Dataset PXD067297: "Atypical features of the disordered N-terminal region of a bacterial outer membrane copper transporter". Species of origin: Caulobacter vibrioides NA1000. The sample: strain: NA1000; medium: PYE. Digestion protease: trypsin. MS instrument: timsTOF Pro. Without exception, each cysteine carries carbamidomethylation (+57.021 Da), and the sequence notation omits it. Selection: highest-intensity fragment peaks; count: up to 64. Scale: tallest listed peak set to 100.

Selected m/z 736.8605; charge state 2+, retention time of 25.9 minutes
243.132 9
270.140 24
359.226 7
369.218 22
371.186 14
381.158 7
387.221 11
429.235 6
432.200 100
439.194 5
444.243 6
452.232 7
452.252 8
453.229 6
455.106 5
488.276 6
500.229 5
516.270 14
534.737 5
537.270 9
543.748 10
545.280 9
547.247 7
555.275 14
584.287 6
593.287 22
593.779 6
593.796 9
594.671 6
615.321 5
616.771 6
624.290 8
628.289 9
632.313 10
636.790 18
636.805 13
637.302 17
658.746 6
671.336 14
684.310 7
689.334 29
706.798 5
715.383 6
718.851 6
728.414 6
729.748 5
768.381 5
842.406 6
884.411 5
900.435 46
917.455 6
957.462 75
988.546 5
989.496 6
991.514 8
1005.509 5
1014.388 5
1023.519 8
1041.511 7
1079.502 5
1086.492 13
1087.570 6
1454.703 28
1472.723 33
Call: SLSVEGPNGSIPCR
Confidence: 0.99
Alternatives: nothing close
Chemical formula: C60H101N19O22S
Calculated mass: 1471.7089 Da
Matched intensity: 57%
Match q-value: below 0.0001
From protein: Acetyl esterase (CCNA_00810, A0A0H3C6L6)
Measured neutral mass: 1471.706 Da
Peptide ends: one end was not made by the enzyme
Order not shown by the fragments: S1-L2, P7-N8, P12-R14
Assigned peaks: 270.14 [b3-H2O]; 359.23 [a4]; 387.22 [b4]; 432.20 [y3]; 516.27 [b5]; 534.74 [y10-H2O++]; 543.75 [y10++]; 545.28 [y4]; 555.28 [b6-H2O]; 584.29 [y11-H2O++]; 593.29 [y11++]; 628.29 [y12-NH3++]; 632.31 [y5]; 636.81 [y12++]; 637.30 [y12++ iso1]; 671.34 [y6-H2O]; 689.33 [y6]; 900.44 [y8]; 957.46 [y9]; 1023.52 [b11-H2O]; 1041.51 [b11]; 1086.49 [y10]